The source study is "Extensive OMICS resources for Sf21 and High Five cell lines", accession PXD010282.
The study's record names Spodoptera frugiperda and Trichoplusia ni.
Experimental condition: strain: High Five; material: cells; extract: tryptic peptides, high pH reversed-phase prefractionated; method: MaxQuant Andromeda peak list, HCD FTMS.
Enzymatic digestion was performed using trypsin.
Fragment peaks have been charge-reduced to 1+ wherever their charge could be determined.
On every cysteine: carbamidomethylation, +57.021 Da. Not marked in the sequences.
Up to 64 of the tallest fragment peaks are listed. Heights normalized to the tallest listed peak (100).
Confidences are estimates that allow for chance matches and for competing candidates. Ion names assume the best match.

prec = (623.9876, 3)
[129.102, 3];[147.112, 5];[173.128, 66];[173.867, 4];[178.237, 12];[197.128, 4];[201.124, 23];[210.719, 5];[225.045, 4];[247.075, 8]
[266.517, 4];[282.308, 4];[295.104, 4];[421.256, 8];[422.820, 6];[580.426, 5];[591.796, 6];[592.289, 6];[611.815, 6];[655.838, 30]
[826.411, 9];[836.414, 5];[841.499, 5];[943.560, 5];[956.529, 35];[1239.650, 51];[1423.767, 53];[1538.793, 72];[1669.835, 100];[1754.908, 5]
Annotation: 147.112 (y1+); 841.499 (y7+); 421.256 (y7++); 956.529 (y8+); 1239.650 (y11+); 655.838 (y12++); 1423.767 (y13+); 1538.793 (y14+); 1669.835 (y15+); 201.124 (b2+); 129.102 (y1-H2O+); 611.815 (y11-NH3++); 826.411 (y15-H2O++); 173.128 (a2+); 247.075 (internal-MD)
Candidates, best first: {"SLMDIAPADN(+0.98)GRRVEPK": 0.98}
Theoretical neutral mass: 1868.9414 Da; Backbone bonds with an ion: 8 of 16; Observed mass: 1868.941 Da; Stretches of unproven order: S1-L2, P7-D9, G11-P16